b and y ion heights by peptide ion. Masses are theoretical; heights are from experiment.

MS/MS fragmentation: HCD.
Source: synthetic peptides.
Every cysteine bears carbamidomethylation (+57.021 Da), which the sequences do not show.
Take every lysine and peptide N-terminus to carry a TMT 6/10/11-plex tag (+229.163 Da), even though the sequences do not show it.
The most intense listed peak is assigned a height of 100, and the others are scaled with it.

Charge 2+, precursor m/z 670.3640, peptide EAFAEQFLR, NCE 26
175.119 (int. 98) = y1,
288.203 (int. 5) = y2,
359.213 (int. 66) = b1,
430.250 (int. 33) = b2,
563.330 (int. 86) = y4,
577.318 (int. 38) = b3,
648.355 (int. 41) = b4,
692.373 (int. 10) = y5,
763.410 (int. 26) = y6,
777.398 (int. 100) = b5,
905.457 (int. 82) = b6,
910.478 (int. 34) = y7,
981.515 (int. 84) = y8,
1052.525 (int. 69) = b7,
1165.609 (int. 53) = b8

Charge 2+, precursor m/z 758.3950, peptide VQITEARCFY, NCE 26
182.081 (int. 3) = y1,
329.150 (int. 10) = y2,
329.239 (int. 52) = b1,
457.297 (int. 32) = b2,
489.180 (int. 7) = y3,
514.309 (int. 32) = b7^2,
570.381 (int. 25) = b3,
594.324 (int. 25) = b8^2,
645.281 (int. 4) = y4,
667.858 (int. 41) = b9^2,
671.429 (int. 17) = b4,
716.318 (int. 98) = y5,
800.472 (int. 100) = b5,
845.361 (int. 9) = y6,
871.509 (int. 13) = b6,
946.409 (int. 29) = y7,
1027.610 (int. 2) = b7,
1059.493 (int. 22) = y8,
1187.551 (int. 68) = y9

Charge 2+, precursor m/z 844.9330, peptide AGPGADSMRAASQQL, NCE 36
260.160 (int. 11) = y2,
301.207 (int. 79) = b1,
358.229 (int. 58) = b2,
512.303 (int. 11) = b4,
536.774 (int. 21) = b9^2,
583.340 (int. 16) = b5,
607.811 (int. 5) = b11^2,
651.327 (int. 11) = b12^2,
698.367 (int. 79) = b6,
715.356 (int. 21) = b13^2,
773.426 (int. 11) = y7,
779.386 (int. 37) = b14^2,
785.399 (int. 16) = b7,
904.467 (int. 5) = y8,
916.440 (int. 16) = b8,
991.499 (int. 100) = y9,
1106.526 (int. 11) = y10,
1331.637 (int. 32) = y13,
1388.659 (int. 47) = y14

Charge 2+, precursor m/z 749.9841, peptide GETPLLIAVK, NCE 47
287.192 (int. 38) = b1,
376.276 (int. 67) = y1,
416.234 (int. 100) = b2,
475.344 (int. 27) = y2,
517.282 (int. 61) = b3,
546.381 (int. 33) = y3,
614.335 (int. 5) = b4,
659.465 (int. 12) = y4,
727.419 (int. 51) = b5,
772.549 (int. 5) = y5,
840.503 (int. 30) = b6,
885.633 (int. 1) = y6,
953.587 (int. 8) = b7,
982.686 (int. 3) = y7,
1024.624 (int. 3) = b8

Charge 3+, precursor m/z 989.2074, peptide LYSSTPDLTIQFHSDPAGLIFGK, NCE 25
343.254 (int. 14) = b1,
376.276 (int. 38) = y1,
433.297 (int. 17) = y2,
580.366 (int. 23) = y3,
685.885 (int. 34) = y11^2,
693.450 (int. 19) = y4,
759.419 (int. 25) = y12^2,
781.429 (int. 20) = b5,
823.449 (int. 14) = y13^2,
866.959 (int. 39) = b13^2,
879.991 (int. 10) = y14^2,
910.475 (int. 26) = b14^2,
987.057 (int. 15) = y16^2,
993.509 (int. 22) = b7,
1031.645 (int. 100) = y8,
1052.033 (int. 23) = b17^2,
1080.544 (int. 9) = b18^2,
1093.096 (int. 12) = y18^2,
1106.593 (int. 11) = b8,
1137.086 (int. 16) = b19^2,
1146.672 (int. 18) = y9,
1193.628 (int. 18) = b20^2,
1207.641 (int. 12) = b9,
1230.652 (int. 16) = y21^2,
1233.704 (int. 43) = y10,
1312.184 (int. 16) = y22^2,
1370.763 (int. 15) = y11,
1448.783 (int. 16) = b11,
1517.831 (int. 12) = y12,
1595.852 (int. 16) = b12